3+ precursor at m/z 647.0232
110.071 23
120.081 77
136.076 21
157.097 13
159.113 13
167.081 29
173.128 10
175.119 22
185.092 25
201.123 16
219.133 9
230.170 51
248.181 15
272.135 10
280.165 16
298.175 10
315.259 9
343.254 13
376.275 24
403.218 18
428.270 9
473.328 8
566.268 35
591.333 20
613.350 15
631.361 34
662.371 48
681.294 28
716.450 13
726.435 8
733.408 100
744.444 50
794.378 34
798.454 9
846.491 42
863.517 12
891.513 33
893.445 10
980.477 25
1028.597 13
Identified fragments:
mz,ion
175.119,y_1 +R
566.268,y_4 +NYN
681.294,y_5 +D
794.378,y_6 +L
893.445,y_7 +V
980.477,y_8 +S
428.270,b_2 +[+229.1629]-PT
591.333,b_3 +Y
662.371,b_4 +A
733.408,b_5 +A
846.491,b_6 +L
272.135,y_2-NH3
1028.597,b_8-H2O
173.128,int LS-CO
201.123,int LS
136.076,imm(Y)
230.170,whole tag
Potential peptides:
- [+229.1629]-PTYAALLSVLDNYNR - 99%
PTMs: a TMT 6/10/11-plex tag on the N-terminus | Error: +3.3 ppm | Share of listed intensity explained: 51% | Bonds covered: 11 of 14 | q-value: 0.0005 | Protein match: Uridylate-specific endoribonuclease (ENDOU, I3KSE6) | Position in protein: 172-186 | Protein's organism: Oreochromis niloticus | Measured neutral mass: 1938.048 Da | Residues whose order the peaks leave open: P1-T2, N12-N14

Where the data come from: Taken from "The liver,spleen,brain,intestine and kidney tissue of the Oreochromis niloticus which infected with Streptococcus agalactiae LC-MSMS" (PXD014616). The biological material was derived from Oreochromis niloticus niloticus. Sample conditions: fraction: 10. The peptides result from digestion with trypsin. Fragmentation was carried out by HCD, with Q Exactive as the instrument.